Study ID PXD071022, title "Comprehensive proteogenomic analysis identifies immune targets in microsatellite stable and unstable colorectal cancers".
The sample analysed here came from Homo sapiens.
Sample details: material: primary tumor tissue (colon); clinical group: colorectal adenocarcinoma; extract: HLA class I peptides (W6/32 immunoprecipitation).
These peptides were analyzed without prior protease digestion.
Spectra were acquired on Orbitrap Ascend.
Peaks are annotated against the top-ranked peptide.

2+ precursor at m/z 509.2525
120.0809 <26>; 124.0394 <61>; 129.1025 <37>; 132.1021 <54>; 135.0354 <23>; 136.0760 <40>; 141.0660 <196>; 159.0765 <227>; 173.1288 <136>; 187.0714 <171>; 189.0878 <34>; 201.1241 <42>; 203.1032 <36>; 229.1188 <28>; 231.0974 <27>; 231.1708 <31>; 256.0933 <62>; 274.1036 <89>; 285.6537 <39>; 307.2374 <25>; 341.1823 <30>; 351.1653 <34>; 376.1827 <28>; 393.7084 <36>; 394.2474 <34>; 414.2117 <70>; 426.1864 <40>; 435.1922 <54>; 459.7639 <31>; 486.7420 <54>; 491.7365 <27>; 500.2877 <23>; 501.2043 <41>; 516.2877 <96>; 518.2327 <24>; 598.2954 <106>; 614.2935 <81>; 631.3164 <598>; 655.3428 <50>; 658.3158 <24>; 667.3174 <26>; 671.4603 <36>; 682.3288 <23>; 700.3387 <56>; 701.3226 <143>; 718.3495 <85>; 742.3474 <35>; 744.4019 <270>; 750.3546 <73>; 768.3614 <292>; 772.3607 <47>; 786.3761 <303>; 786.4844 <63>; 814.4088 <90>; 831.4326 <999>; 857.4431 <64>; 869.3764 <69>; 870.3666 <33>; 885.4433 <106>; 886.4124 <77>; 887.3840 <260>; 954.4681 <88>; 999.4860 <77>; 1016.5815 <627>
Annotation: 132.1021 = y1, 516.2877 = y4, 631.3164 = y5, 744.4019 = y6, 831.4326 = y7, 187.0714 = b2, 274.1036 = b3, 658.3158 = b6, 772.3607 = b7, 229.1188 = y2-NH3, 614.2935 = y5-NH3, 814.4088 = y7-NH3, 256.0933 = b3-H2O, 869.3764 = b8-NH3, 435.1922 = b8-NH3^2, 159.0765 = a2, 173.1288 = SI-CO internal, 201.1241 = SI internal
Leading candidate: GESIDRNNL (confidence 99%)
Modifications: none; Molecular formula: C40H68N14O17; Monoisotopic mass: 1016.4887 Da; Precursor mass error: +1.7 ppm; Matched intensity: 46%; Cleavages seen: 7 of 8; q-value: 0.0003; Stretches of unproven order: G1-E2